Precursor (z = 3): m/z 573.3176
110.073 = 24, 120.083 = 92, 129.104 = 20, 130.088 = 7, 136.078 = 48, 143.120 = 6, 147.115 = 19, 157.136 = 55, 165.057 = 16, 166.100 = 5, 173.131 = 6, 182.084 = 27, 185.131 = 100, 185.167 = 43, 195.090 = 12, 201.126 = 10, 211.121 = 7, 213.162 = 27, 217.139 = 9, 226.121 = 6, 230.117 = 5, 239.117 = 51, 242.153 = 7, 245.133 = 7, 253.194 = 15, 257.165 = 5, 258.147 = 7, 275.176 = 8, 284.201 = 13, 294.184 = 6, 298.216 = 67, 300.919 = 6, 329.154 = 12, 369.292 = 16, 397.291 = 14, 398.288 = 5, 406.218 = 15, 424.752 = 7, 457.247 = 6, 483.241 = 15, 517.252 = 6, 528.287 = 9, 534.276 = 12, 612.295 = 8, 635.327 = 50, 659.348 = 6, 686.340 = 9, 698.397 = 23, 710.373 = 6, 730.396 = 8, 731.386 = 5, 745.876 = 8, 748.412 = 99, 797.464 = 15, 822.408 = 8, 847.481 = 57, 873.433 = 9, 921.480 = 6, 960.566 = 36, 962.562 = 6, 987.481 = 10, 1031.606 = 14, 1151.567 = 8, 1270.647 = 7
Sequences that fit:
1) LKTDNSYVVGIAYFK, very strong, 99%
Modifications: none; Molecular formula: C81H124N18O23; Precursor mass error: +13.0 ppm; Explained intensity: 21%; From protein: DNA topoisomerase 4 subunit A (parC, A0AB35FX52); Protein's organism: Leuconostoc gelidum; Measured neutral mass: 1716.931 Da
Annotation: 147.115 = y1 | 294.184 = y2 | 457.247 = y3 | 528.287 = y4 | 698.397 = y6 | 797.464 = y7 | 659.348 = b6 | 822.408 = b7 | 921.480 = b8 | 129.104 = y1-H2O | 130.088 = y1-NH3 | 120.083 = Imm-F | 136.078 = Imm-Y
Probably mixed in: LALVLTQMQK (2+, m/z 572.85): 185.131 = b2 | 275.176 = y2 | 298.216 = b3 | 406.218 = y3 | 534.276 = y4 | 635.327 = y5 | 748.412 = y6 | 847.481 = y7 | 960.566 = y8 | 1031.606 = y9

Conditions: Experimental condition: material: bacterial cells; medium: meat simulation medium; time: exponential growth phase. Protein digestion was performed with trypsin. Acquisition: HCD on Q Exactive HF-X.